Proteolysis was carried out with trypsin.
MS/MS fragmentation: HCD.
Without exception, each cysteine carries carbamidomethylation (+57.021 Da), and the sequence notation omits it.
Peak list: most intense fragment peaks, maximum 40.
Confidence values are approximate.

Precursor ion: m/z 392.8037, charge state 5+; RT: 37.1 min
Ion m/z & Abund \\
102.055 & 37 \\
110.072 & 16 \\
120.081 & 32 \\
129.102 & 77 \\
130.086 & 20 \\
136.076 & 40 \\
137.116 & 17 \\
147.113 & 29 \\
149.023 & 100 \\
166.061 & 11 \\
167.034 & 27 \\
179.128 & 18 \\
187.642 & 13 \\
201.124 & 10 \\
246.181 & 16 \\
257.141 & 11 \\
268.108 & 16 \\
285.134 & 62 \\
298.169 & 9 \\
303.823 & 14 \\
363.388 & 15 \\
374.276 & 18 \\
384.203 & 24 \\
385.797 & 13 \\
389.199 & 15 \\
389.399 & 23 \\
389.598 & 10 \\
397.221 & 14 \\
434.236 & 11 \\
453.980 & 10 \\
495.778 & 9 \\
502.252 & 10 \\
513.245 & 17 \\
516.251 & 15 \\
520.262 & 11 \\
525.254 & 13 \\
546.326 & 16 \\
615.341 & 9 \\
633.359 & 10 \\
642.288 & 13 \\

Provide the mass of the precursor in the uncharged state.
The m/z less the proton mass (1.00728), all multiplied by 5, is 1958.982 Da.

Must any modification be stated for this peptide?
Yes, this peptide carries deamidation on N15.

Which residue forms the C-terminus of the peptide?
It is lysine (K).

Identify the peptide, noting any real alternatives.
FHVEEEGKGKDASGN[Deamidated]KVK (very strong)

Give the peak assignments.
147.113 → y1
246.181 → y2
374.276 → y3
187.642 → y3^2
546.326 → y5
633.359 → y6
397.221 → y12^3
363.388 → y17^5
285.134 → b2
384.203 → b3
513.245 → b4
642.288 → b5
129.102 → y1-18
130.086 → y1-17
179.128 → y3-17^2
615.341 → y6-18
257.141 → a2
389.199 → p-18^5
389.399 → p-17^5
102.055 → imm(E)
110.072 → imm(H)
120.081 → imm(F)
389.598 → p-17^5 M+1